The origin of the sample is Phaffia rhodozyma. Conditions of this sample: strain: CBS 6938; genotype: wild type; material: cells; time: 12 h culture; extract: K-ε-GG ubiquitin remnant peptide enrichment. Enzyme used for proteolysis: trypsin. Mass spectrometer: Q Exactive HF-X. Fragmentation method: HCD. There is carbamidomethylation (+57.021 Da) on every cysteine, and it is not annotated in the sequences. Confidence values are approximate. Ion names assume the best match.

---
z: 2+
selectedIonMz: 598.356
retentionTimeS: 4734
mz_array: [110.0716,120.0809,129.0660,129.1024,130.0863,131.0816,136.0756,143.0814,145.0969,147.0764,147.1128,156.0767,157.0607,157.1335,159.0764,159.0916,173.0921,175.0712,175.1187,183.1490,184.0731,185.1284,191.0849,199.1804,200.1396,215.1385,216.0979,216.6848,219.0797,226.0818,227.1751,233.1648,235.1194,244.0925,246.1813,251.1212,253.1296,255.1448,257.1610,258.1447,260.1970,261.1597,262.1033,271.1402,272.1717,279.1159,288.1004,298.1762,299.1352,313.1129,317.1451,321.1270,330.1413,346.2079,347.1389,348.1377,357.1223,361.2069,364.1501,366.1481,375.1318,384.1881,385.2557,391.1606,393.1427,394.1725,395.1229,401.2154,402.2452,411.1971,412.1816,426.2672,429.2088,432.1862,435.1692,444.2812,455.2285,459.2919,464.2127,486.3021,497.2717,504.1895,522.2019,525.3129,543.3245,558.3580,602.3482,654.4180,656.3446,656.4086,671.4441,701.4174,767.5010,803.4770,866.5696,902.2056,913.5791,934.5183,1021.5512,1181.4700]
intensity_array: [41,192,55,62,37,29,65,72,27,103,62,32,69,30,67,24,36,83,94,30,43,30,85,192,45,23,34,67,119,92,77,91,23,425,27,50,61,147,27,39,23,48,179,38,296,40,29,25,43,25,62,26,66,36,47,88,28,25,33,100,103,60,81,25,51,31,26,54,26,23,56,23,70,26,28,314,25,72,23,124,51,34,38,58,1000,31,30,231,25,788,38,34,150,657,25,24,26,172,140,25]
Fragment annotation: 147.11 (y1 +K), 260.20 (y2 +I), 444.28 (y4 +PS), 654.42 (y6 +PI), 767.50 (y7 +L), 866.57 (y8 +V), 159.08 (b2 +TG), 216.10 (b3 +G), 330.14 (b4 +N), 429.21 (b5 +V), 129.10 (y1-H2O), 130.09 (y1-NH3), 426.27 (y4-H2O), 313.11 (b4-NH3), 411.20 (b5-H2O), 412.18 (b5-NH3), 131.08 (a2), 401.22 (a5)
Ranked matches:
1) TGGNVLPIPSIK: strong, 90%
Mods: none
Elemental formula: C54H94N14O16
Monoisotopic mass: 1194.6972 Da
Bond coverage: 8 of 11
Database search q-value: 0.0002
Protein match: Protein HIR (A0A0F7SV95)
Location: 565-576
Taxon: Phaffia rhodozyma
Precursor neutral mass: 1194.697 Da
Residues the ladder does not order: T1-G2, P7-I8, P9-S10
Likely co-fragmented peptide: SSSMFLGTIPR/2 at m/z 598.31, with 175.07 (b2), 175.12 (y1), 262.10 (b3), 272.17 (y2), 385.26 (y3), 393.14 (b4), 486.30 (y4), 543.32 (y5), 656.41 (y6), 803.48 (y7), 934.52 (y8), 1021.55 (y9)